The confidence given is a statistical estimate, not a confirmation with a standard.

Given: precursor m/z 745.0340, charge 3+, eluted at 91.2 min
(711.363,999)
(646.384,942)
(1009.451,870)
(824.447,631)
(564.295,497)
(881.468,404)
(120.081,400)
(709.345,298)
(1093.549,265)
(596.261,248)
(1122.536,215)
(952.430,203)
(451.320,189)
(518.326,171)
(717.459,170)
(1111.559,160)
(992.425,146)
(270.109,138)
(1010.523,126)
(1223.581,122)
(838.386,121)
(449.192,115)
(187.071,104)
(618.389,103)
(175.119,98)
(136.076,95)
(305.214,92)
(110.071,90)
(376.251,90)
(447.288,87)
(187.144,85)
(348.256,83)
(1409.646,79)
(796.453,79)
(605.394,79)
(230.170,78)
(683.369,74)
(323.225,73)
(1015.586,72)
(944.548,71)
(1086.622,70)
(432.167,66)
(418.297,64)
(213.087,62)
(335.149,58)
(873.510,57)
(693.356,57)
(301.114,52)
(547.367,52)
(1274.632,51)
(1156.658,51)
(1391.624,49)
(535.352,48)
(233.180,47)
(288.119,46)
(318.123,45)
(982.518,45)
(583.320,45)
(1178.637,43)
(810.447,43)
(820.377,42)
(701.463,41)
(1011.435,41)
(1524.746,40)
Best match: [+304.2071]-SGDFLGETIGNELFNC[+57.0215]R
How sure: 99%
Alternatives: -
Modified residues: a TMTpro tag on the N-terminus and carbamidomethylation on C16
Molecular formula: C90[13C]7H150N24[15N]2O32S
Theoretical neutral mass: 2232.0806 Da
Error: -0.2 ppm
Share of listed intensity explained: 67%
Bonds covered: 14 of 16
Protein match: Ubiquitin carboxyl-terminal hydrolase 34 (Usp34, A0A8I5ZVK3)
Protein positions: 756-772
Protein's organism: Rattus norvegicus
Identified fragments: 711.36 b4 | 1009.45 y8 | 824.45 b5 | 564.30 b3 | 881.47 b6 | 120.08 F immonium | 709.35 y5 | 1093.55 b8-H2O | 596.26 y4 | 1122.54 y9 | 952.43 y7 | 1111.56 b8 | 992.43 y8-NH3 | 270.11 GET-H2O internal | 1223.58 y10 | 838.39 y6 | 449.19 y3 | 187.07 GE internal | 175.12 y1 | 305.21 whole tag | 1409.65 y12 | 796.45 a5 | 683.37 a4 | 432.17 y3-NH3 | 335.15 y2 | 693.36 b4-H2O | 301.11 GNE internal | 1391.62 y12-H2O | 288.12 GET internal | 318.12 y2-NH3 | 820.38 y6-H2O | 1524.75 b12

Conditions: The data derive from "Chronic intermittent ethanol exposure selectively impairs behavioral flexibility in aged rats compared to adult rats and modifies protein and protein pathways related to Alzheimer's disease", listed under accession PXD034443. The sample derives from Rattus norvegicus. Sample conditions: material: hippocampus; time: aged (70 weeks old at start); tmt mix: ethanol gavage and water gavage rats; fraction: 24. The protease used was trypsin. Mass spectrometer used: Q Exactive HF.